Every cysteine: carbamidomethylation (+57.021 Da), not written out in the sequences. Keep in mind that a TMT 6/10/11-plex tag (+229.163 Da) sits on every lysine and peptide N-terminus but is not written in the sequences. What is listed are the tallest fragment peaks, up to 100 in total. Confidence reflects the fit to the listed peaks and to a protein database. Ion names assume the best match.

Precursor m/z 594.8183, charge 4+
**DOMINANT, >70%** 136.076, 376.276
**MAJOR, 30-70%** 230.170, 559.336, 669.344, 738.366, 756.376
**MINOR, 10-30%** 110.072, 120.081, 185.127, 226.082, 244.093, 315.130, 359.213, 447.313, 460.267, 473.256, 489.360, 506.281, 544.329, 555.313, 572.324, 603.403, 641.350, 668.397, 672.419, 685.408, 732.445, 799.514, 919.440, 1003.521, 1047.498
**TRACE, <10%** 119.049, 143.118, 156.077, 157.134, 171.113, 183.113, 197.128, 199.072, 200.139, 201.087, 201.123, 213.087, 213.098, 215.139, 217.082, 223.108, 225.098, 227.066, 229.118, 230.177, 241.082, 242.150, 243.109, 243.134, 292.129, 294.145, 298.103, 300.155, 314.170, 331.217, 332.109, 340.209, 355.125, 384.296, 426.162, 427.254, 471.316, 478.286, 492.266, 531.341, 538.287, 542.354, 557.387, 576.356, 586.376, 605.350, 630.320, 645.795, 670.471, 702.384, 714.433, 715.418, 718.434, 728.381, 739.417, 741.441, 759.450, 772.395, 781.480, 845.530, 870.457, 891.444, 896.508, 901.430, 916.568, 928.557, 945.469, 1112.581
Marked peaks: y1+ +K (376.28), y2+ +I (489.36), y3+ +N (603.40), y4+ +E (732.45), y5+ +I (845.53), y6+ +A (916.57), b1+ +E (359.21), b2+ +F (506.28), b3+ +Y (669.34), b4+ +S (756.38), b5+ +Y (919.44), b6+ +Q (1047.50), y3-NH3+ (586.38), y4-H2O+ (714.43), y4-NH3+ (715.42), b4-H2O+ (738.37), b5-H2O+ (901.43), a1+ (331.22), a2+ (478.29), a3+ (641.35), a4+ (728.38), a5+ (891.44), int(AV-CO) (143.12), int(AI-CO) (157.13), int(AV) (171.11), int(AI) (185.13), int(EA) (201.09), int(IE-CO) (215.14), int(NE-H2O) (226.08), int(AVA) (242.15), int(QN) (243.11), int(IE) (243.13), int(NE) (244.09), int(YQ) (292.13), int(EAV) (300.16), int(AIE) (314.17), int(NEA) (315.13), imm(F) (120.08), imm(Y) (136.08), tag ion (230.17)
Candidate sequences:
- EFYSYQNEAVAIENIK | 99%
Molecular formula: C103[13C]8H168N22[15N]2O33 | Monoisotopic mass: 2375.2415 Da | Mass error: +1.1 ppm | Bonds covered: 12 of 15 | Organism: Homo sapiens | Order not fixed by the main ion series: N7-V10

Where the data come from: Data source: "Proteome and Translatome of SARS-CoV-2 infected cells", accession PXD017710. Sample organism: Homo sapiens. Conditions of this sample: run type: fraction series; material: cells; fraction: 3. Protease: trypsin. Spectra from Q Exactive HF, fragmentation method HCD.